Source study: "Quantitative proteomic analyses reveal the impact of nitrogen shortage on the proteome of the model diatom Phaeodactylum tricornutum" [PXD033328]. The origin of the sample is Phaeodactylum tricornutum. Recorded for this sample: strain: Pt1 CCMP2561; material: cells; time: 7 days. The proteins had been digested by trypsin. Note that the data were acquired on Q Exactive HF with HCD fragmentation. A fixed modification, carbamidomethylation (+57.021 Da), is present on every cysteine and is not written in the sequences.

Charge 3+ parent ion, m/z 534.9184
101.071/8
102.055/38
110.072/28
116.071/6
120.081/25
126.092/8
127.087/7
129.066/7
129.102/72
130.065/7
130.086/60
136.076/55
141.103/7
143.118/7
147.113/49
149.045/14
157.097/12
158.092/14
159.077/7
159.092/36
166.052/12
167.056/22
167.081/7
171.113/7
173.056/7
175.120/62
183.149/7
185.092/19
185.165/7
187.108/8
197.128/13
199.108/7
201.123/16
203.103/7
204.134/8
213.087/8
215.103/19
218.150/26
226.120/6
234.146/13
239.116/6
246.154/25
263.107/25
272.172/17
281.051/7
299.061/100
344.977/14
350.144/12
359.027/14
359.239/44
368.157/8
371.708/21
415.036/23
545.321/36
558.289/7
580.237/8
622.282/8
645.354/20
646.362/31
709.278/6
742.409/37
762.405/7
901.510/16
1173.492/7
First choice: ETHTEETETWIAR
Estimated probability: 99%
Formula: C68H103N19O26; Bond coverage: 6 of 12; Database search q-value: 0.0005; From protein: Uncharacterized protein (PHATRDRAFT_44343, B7FTS5); Residues: 99-111; Taxon: Phaeodactylum tricornutum; Neutral mass: 1601.733 Da
Annotation:
y1	175.120
y2	246.154
y3	359.239
y4	545.321
y5	646.362
b3	368.157
y1-NH3	158.092
b2-H2O	213.087
b3-H2O	350.144
b5-H2O	580.237
b6-H2O	709.278
a1	102.055
a2	203.103
imm(H)	110.072
imm(W)	159.092